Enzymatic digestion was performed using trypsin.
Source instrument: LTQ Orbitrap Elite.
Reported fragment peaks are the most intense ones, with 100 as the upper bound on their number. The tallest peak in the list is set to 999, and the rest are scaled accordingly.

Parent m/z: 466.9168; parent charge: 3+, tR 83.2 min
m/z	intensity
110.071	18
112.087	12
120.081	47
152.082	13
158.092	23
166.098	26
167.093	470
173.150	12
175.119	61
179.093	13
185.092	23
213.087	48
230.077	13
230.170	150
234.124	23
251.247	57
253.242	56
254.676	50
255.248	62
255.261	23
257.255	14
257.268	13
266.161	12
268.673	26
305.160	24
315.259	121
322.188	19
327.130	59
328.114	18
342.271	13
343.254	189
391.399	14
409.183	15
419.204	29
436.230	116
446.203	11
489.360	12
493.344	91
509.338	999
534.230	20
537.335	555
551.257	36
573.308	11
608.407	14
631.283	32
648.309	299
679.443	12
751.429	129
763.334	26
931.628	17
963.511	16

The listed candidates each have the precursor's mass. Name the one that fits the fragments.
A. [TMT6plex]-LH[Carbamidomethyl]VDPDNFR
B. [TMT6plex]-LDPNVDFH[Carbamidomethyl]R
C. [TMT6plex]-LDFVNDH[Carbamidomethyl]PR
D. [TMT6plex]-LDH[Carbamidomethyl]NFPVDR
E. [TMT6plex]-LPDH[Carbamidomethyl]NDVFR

It is A, [TMT6plex]-LH[Carbamidomethyl]VDPDNFR.

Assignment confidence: 90%
What each peak is: 110.071 -> imm H; 112.087 -> imm R-NH3; 120.081 -> imm F; 158.092 -> y1-NH3; 175.119 -> y1; 185.092 -> internal-DP-CO; 213.087 -> internal-DP; 230.077 -> internal-DN; 230.170 -> intact tag; 305.160 -> y2-NH3; 315.259 -> a1; 322.188 -> y2; 327.130 -> internal-PDN; 328.114 -> internal-DPD; 343.254 -> b1; 409.183 -> internal-H[Carbamidomethyl]VD; 419.204 -> y3-NH3; 436.230 -> y3; 509.338 -> a2; 534.230 -> y4-NH3; 537.335 -> b2; 551.257 -> y4; 608.407 -> a3; 631.283 -> y5-NH3; 648.309 -> y5; 751.429 -> b4; 763.334 -> y6; 963.511 -> b6